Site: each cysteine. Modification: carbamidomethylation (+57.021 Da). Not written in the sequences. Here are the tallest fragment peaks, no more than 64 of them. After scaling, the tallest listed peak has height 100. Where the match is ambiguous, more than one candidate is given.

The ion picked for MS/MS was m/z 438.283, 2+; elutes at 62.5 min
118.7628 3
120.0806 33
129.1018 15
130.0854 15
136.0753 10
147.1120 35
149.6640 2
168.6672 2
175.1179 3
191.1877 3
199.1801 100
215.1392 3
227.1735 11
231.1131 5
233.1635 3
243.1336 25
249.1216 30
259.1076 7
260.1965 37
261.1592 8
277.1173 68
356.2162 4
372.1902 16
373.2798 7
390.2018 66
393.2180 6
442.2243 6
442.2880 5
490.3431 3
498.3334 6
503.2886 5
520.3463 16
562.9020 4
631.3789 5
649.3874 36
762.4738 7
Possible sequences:
1. LIEFLIK, probability 99%
Molecular formula: C44H74N8O10 | Matched intensity: 90% | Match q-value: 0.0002 | Source protein: DUF5680 domain-containing protein (HMPREF9195_01214, A0AA87NS68) | Location: 5-11 | Residues whose order the peaks leave open: none
Fragment assignments:
147.1120 y1
260.1965 y2
373.2798 y3
520.3463 y4
649.3874 y5
762.4738 y6
227.1735 b2
356.2162 b3
503.2886 b4
129.1018 y1-18
130.0854 y1-17
631.3789 y5-18
199.1801 a2
215.1392 int. IE-28
233.1635 int. FL-28
243.1336 int. IE
249.1216 int. EF-28
259.1076 int. EF-18
261.1592 int. FL
277.1173 int. EF
372.1902 int. IEF-18
390.2018 int. IEF
120.0806 F immonium

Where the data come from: The sample: material: cell pellet. The sample was digested using trypsin. Instrument: Q Exactive.